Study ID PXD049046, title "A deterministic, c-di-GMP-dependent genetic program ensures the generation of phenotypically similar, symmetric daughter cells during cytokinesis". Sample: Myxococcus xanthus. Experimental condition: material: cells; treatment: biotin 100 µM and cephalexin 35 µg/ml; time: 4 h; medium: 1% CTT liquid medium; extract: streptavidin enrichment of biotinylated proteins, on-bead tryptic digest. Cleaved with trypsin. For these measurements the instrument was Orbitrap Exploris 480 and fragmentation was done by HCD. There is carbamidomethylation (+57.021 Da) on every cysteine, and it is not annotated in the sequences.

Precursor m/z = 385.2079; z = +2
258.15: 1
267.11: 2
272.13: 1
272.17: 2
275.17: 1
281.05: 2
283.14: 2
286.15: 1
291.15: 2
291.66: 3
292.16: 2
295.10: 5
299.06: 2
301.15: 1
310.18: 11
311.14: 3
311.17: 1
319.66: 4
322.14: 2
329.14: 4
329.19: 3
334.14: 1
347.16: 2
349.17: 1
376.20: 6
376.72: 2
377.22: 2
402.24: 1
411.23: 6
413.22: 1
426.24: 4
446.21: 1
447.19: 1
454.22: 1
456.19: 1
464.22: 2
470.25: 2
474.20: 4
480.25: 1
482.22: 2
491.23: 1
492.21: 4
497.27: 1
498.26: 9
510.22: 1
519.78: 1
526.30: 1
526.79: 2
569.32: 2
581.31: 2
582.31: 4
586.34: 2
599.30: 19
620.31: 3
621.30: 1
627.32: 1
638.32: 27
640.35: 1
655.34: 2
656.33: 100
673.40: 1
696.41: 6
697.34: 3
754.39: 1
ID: IGTSTYK
ID confidence: 99%
Modifications: none
Molecular formula: C34H56N8O12
Calculated monoisotopic mass: 768.4018 Da
Error: -0.7 ppm
Measured neutral mass: 768.401 Da
Order taken from the database: Y6-K7
Peaks accounted for: 656.33 y6, 638.32 y6-18, 599.30 y5, 310.18 y2, 498.26 y4, 376.20 parent-18^2, 411.23 y3, 319.66 y6-18^2, 292.16 y2-18, 347.16 int GTST, 291.15 y5-18^2, 480.25 y4-18